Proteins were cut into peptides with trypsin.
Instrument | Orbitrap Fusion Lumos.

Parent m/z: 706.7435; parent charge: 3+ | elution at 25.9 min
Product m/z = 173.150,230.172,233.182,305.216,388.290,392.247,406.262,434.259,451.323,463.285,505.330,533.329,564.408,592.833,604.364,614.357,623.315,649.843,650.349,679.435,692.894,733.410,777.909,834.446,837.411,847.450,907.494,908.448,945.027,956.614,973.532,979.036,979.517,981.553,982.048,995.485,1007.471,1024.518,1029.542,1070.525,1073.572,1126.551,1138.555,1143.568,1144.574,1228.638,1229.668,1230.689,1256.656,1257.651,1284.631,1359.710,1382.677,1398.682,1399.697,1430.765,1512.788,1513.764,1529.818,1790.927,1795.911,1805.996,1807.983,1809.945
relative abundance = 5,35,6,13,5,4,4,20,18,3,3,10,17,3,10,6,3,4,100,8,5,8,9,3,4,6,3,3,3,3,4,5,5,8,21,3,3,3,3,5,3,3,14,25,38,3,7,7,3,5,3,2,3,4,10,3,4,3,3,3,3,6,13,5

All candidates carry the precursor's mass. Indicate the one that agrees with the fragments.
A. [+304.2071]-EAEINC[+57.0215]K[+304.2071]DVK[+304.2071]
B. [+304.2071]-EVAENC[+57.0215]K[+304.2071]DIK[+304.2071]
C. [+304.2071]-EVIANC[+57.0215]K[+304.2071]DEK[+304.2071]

[+304.2071]-EVAENC[+57.0215]K[+304.2071]DIK[+304.2071], option B. Matching the b and y ions to the spectrum gives 3 for A, 11 for B and 4 for C.

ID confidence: secure, 99%
Labelled peaks: intact tag 305.216; a1 406.262; b1 434.259; y1 451.323; a2 505.330; b2 533.329; y2 564.408; b3 604.364; y3 679.435; b4 733.410; b8++ 777.909; b9++ 834.446; b5 847.450; b6 1007.471